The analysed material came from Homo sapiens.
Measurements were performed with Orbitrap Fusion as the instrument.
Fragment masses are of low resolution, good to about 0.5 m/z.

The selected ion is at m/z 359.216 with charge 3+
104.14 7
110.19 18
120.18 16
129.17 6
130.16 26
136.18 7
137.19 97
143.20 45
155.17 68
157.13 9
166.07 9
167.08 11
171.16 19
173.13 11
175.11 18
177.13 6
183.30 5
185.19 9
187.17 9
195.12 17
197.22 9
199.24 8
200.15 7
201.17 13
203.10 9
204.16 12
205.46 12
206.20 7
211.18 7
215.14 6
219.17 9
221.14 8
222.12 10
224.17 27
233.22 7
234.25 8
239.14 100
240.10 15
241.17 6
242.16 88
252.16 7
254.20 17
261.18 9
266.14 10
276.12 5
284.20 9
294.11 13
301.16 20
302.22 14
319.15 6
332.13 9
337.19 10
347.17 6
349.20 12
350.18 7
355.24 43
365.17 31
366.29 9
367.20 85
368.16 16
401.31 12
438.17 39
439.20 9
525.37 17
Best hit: THQALGILSK[+8.0142]
Assignment confidence: 99%
PTMs: a heavy SILAC label on K10
Formula: C41[13C]6H82N12[15N]2O14
Backbone bonds with an ion: 7 of 9
Source protein: Lamina-associated polypeptide 2, isoform alpha (TMPO, P42166)
Species: Homo sapiens
Order not shown by the fragments: T1-H2, G6-I7
Explained peaks:
110.19 Imm-H
120.18 b2++
137.19 y1-H2O+
155.17 y1+
211.18 a2+
221.14 b2-H2O+
224.17 y2-H2O+
239.14 b2+
242.16 y2+
276.12 b5++
349.20 b3-H2O+
355.24 y3+
367.20 b3+
368.16 b3+ isotope
438.17 b4+
439.20 b4+ isotope
525.37 y5+